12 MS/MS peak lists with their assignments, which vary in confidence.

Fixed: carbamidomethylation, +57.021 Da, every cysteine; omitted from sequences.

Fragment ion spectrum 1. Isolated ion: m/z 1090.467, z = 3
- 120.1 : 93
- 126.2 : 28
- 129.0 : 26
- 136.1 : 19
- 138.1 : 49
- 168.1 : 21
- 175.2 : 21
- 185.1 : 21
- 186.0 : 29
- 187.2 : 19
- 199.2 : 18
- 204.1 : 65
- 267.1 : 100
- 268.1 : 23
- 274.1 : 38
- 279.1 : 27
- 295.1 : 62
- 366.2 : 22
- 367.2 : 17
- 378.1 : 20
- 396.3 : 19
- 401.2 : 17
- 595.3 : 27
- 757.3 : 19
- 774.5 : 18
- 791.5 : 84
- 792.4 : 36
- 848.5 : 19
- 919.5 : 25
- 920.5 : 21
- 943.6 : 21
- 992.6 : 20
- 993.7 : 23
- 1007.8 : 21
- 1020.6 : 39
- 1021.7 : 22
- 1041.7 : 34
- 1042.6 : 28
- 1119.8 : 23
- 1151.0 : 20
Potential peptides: no reliable match

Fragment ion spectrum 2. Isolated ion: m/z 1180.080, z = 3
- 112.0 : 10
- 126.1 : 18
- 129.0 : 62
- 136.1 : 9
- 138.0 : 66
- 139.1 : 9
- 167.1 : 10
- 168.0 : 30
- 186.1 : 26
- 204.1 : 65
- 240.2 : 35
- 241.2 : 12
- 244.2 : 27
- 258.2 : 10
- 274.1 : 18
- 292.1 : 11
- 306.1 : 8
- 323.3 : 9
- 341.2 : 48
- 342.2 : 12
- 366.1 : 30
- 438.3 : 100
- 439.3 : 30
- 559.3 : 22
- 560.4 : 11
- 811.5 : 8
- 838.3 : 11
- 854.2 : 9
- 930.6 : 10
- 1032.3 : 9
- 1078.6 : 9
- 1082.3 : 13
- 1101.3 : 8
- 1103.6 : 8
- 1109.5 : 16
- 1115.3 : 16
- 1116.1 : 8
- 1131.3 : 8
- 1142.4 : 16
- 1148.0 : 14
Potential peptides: no reliable match

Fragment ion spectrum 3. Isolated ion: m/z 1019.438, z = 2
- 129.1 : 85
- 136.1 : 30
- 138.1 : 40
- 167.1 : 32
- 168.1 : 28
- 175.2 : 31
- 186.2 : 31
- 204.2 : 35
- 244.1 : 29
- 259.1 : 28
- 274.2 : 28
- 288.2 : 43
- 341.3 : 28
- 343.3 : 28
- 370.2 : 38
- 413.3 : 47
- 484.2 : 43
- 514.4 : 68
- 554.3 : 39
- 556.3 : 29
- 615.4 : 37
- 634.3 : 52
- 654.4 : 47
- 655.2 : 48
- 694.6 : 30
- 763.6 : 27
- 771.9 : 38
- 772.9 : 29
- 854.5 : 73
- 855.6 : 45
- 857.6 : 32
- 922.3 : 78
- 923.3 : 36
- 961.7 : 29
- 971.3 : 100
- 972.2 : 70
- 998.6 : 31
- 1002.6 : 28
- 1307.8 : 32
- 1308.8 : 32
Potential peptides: no confident match

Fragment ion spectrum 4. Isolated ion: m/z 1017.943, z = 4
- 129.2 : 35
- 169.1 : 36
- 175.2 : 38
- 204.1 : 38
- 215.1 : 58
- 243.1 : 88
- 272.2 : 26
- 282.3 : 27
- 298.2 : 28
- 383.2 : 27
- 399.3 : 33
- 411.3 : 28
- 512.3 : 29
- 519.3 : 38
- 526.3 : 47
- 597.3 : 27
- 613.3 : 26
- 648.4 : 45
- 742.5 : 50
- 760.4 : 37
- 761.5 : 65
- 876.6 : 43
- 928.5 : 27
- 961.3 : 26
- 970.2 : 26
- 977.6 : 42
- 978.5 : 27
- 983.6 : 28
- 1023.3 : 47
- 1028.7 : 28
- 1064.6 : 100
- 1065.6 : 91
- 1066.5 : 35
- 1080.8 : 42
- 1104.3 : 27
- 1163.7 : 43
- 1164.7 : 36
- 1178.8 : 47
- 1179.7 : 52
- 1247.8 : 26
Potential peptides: unknown

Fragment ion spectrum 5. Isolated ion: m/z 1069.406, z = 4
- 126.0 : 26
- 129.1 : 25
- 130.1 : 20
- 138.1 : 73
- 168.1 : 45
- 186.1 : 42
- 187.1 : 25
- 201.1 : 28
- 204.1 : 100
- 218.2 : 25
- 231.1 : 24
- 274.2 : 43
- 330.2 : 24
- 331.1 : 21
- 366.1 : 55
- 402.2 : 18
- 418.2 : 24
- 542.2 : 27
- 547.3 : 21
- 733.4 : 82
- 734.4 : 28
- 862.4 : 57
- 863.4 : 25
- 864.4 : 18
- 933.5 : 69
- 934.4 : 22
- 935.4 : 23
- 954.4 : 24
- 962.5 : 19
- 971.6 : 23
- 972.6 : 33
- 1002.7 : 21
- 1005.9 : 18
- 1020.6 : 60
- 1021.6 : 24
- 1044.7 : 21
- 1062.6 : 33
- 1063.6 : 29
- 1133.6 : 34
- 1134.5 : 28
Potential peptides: unidentified

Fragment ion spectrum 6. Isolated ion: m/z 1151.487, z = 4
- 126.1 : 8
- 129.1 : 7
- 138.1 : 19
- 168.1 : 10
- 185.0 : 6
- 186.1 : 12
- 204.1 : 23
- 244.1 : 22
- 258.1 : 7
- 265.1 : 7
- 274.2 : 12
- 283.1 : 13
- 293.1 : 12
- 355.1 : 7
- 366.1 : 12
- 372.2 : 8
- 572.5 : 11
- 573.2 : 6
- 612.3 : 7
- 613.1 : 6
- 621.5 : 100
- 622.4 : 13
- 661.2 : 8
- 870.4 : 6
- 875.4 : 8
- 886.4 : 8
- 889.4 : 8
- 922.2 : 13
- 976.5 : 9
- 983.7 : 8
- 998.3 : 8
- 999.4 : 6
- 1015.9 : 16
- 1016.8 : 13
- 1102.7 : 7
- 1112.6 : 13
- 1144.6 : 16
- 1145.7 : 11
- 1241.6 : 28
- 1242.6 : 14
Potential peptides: no peptide assigned

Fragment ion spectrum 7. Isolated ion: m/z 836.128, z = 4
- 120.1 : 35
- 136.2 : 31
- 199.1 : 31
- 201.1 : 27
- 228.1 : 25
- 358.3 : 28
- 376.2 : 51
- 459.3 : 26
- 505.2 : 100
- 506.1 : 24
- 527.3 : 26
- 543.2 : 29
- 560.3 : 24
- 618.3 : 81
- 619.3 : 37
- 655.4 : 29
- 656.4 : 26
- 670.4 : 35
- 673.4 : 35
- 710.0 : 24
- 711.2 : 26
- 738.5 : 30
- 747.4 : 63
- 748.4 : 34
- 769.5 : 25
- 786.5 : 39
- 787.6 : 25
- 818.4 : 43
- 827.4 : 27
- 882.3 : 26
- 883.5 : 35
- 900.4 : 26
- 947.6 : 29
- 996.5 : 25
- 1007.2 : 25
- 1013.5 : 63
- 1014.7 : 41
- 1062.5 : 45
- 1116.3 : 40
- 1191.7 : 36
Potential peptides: {"DSQQTLINIPS[Phospho]LNDSDSEIEDISEIESNR": "85%", "DSQQTLINIPSLNDS[Phospho]DSEIEDISEIESNR": "10%", "DSQQTLINIPSLNDSDS[Phospho]EIEDISEIESNR": "5%"}
Too few site-determining ions to place the modification firmly.
Organism: Homo sapiens
Assigned peaks under the best match: 505.2: y4+ | 618.3: y5+ | 1013.5: b9+ | 747.4: y6+ | 376.2: y3+ | 1062.5: y9+ | 818.4: y14++ | 1014.7: b9+ 13C | 1116.3: y20-H3PO4++ or y19++ | 786.5: b7+ | 619.3: y5+ 13C | 1191.7: y10+ | 673.4: b6+ | 883.5: b8-NH3+ | 748.4: y6+ 13C | 947.6: y8+ | 655.4: b6-H2O+ | 543.2: b5-NH3+ | 358.3: y3-H2O+ | 459.3: b4+ | 900.4: b8+ | 996.5: b9-NH3+ | 787.6: b7+ 13C | 769.5: b7-NH3+ | 506.1: y4+ 13C | 560.3: b5+

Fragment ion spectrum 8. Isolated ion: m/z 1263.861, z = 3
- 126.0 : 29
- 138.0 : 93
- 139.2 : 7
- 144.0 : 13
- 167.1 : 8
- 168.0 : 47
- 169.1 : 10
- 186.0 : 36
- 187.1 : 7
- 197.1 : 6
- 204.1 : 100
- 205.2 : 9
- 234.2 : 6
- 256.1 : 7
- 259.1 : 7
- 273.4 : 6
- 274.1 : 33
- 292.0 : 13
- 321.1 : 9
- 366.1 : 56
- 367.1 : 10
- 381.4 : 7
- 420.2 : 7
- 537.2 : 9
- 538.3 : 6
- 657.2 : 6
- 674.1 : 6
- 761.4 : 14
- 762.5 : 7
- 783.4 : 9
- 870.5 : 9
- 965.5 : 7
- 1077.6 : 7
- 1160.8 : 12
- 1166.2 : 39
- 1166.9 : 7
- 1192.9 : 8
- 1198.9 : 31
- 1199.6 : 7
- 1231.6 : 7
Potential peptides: no reliable match

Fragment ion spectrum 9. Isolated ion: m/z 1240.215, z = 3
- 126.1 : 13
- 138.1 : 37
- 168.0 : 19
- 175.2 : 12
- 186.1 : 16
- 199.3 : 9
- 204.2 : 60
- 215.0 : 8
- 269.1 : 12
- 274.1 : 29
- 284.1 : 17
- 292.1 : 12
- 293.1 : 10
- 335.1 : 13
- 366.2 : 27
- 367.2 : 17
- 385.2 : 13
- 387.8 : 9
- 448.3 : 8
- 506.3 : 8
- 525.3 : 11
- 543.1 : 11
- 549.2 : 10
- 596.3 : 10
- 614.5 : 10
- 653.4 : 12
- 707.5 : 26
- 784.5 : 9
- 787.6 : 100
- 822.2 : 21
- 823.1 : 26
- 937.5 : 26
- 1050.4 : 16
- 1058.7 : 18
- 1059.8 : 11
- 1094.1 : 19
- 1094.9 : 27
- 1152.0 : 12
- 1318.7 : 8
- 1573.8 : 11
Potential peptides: unidentified

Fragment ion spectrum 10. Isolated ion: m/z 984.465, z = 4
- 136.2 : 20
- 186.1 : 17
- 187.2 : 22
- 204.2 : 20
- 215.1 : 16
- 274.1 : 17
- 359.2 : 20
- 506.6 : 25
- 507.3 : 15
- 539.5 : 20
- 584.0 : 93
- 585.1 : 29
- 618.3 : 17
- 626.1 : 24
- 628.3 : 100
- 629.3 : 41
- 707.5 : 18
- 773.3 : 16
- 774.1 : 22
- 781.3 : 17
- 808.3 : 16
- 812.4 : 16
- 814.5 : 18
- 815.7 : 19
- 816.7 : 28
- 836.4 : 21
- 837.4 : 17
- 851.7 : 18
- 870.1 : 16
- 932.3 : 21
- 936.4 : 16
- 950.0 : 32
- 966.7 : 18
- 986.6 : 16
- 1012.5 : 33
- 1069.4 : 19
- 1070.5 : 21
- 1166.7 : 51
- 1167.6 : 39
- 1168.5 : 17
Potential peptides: unassigned

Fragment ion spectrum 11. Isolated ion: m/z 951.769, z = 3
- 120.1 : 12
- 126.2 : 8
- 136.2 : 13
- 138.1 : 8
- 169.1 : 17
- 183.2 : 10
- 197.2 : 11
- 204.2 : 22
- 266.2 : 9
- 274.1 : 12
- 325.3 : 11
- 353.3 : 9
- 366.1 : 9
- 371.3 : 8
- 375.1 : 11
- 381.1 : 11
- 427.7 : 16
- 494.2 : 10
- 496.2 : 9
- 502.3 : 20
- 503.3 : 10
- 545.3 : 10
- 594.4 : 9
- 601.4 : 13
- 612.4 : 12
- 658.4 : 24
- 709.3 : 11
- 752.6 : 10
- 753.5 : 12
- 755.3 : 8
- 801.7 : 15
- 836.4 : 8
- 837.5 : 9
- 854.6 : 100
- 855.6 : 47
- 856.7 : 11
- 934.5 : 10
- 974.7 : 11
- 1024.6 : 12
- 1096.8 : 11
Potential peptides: none found

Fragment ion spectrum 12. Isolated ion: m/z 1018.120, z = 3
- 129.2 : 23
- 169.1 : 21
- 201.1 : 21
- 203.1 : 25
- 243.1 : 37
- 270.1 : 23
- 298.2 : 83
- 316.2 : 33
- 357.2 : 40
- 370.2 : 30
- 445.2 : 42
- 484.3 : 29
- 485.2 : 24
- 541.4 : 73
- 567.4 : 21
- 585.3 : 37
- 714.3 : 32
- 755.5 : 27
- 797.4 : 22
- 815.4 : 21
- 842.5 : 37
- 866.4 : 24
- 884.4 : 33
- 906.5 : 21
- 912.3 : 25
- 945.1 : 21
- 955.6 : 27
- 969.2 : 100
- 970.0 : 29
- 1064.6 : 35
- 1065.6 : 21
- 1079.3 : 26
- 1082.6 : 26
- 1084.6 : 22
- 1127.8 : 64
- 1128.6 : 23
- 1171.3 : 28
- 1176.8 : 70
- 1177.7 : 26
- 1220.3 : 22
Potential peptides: not identified

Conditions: Species of origin: Homo sapiens. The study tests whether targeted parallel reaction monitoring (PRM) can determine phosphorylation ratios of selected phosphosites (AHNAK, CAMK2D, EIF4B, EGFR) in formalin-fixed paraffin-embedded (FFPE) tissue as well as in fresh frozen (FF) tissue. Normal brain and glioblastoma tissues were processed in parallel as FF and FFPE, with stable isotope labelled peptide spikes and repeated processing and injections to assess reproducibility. For these measurements the instrument was Orbitrap Fusion Lumos. The fragment scans are low resolution (about ±0.5 m/z).